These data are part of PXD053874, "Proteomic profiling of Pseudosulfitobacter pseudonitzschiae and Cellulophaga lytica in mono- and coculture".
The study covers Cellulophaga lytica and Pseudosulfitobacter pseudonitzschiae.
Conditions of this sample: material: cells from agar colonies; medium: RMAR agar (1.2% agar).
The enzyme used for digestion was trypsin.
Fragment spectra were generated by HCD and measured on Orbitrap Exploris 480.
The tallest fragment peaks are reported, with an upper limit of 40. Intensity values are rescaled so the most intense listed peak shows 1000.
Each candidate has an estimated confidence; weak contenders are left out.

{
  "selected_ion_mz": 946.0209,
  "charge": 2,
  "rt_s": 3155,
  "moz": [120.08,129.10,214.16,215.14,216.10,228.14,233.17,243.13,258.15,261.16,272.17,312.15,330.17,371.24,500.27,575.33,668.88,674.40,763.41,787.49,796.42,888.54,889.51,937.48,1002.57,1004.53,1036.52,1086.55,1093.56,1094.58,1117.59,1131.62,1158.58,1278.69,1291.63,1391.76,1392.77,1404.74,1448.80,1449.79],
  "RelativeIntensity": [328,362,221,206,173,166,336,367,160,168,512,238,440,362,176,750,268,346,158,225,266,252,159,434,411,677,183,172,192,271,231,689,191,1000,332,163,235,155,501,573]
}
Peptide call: LESLGLFENTLVGFVPR
Chance of being right: 99%
Mods: none
Formula: C88H139N21O25
Error: +1.1 ppm
Share of listed intensity explained: 67%
Bond coverage: 13 of 16
Protein match: Disease resistance R13L4/SHOC-2-like LRR domain-containing protein (Celly_0752, F0RCA7)
Protein positions: 187-203
Precursor neutral mass: 1890.027 Da
Stretches of unproven order: L1-E2, G13-F14, P16-R17
Ion assignments: imm F = 120.08; a2 = 215.14; internal NT = 216.10; internal LF-CO = 233.17; b2 = 243.13; internal SLG = 258.15; internal LF = 261.16; y2 = 272.17; b3-H2O = 312.15; b3 = 330.17; y3 = 371.24; b5 = 500.27; y5 = 575.33; y6 = 674.40; y7 = 787.49; y8 = 888.54; y9 = 1002.57; b10-H2O = 1086.55; y10 = 1131.62; y11 = 1278.69; y12 = 1391.76; y12 13C = 1392.77; y13 = 1448.80; y13 13C = 1449.79